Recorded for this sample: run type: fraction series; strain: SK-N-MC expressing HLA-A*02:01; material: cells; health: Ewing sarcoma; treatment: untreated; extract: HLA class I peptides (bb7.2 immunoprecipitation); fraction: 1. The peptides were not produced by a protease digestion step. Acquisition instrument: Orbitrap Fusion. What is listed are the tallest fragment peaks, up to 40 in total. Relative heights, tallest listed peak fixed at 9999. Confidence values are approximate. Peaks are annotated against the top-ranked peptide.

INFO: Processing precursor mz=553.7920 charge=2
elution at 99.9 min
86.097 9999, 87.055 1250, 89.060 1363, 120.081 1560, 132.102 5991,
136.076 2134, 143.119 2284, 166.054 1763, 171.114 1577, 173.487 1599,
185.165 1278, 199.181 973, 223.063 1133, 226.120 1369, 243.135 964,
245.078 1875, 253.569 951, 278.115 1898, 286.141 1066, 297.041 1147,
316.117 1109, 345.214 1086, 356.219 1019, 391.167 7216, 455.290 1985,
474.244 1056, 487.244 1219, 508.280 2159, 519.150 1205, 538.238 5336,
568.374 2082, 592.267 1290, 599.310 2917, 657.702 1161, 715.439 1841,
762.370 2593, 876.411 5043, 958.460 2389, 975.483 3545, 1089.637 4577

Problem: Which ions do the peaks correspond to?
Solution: 132.102 is y1, 345.214 is y3, 508.280 is y4, 171.114 is b2, 286.141 is b3, 599.310 is b6, 762.370 is b7, 876.411 is b8, 975.483 is b9, 958.460 is b9-NH3, 143.119 is a2, 245.078 is int(DE), 278.115 is int(YN), 316.117 is int(DEA), 86.097 is immonium L/I, 87.055 is immonium N, 136.076 is immonium Y

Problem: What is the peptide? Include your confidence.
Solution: GLDEALYNVI
P(correct): 99%

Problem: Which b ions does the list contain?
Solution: b2, b3, b6, b7, b8 and b9.

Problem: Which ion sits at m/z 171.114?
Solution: Peak m/z 171.114 -> b2: the first 2 residues (GL), charge 1+.

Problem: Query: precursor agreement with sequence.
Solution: m/z (calc) = 553.7900; error = +3.5 ppm.

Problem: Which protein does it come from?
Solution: Selenocysteine insertion sequence-binding protein 2-like (SECISBP2L, Q93073), residues 751 to 760.